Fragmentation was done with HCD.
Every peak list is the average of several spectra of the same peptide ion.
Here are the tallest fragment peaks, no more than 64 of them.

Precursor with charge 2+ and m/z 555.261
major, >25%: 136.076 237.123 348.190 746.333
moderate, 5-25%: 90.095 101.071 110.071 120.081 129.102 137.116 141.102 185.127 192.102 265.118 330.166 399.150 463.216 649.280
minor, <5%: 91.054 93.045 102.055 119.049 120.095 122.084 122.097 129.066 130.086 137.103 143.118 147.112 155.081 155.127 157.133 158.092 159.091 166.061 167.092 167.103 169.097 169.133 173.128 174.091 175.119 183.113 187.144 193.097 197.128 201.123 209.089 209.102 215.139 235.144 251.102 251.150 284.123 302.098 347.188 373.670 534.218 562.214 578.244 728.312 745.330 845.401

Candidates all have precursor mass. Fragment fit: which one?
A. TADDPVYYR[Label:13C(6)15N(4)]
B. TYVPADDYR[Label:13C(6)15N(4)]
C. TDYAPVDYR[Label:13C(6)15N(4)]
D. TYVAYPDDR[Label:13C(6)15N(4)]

TYVPADDYR[Label:13C(6)15N(4)], listed as B. The matched b and y ions number 2 for A, 9 for B, 4 for C and 5 for D.

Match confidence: 0.99
Peaks accounted for:
136.08: immonium Y
141.10: int PA-CO
169.10: int PA
169.13: int VP-CO
185.13: y1+
197.13: int VP
237.12: a2+
265.12: b2+
284.12: int PAD
302.10: int ADD
348.19: y2+
373.67: y6++
399.15: int PADD
463.22: y3+
562.21: int PADDY
578.24: y4+
649.28: y5+
746.33: y6+
845.40: y7+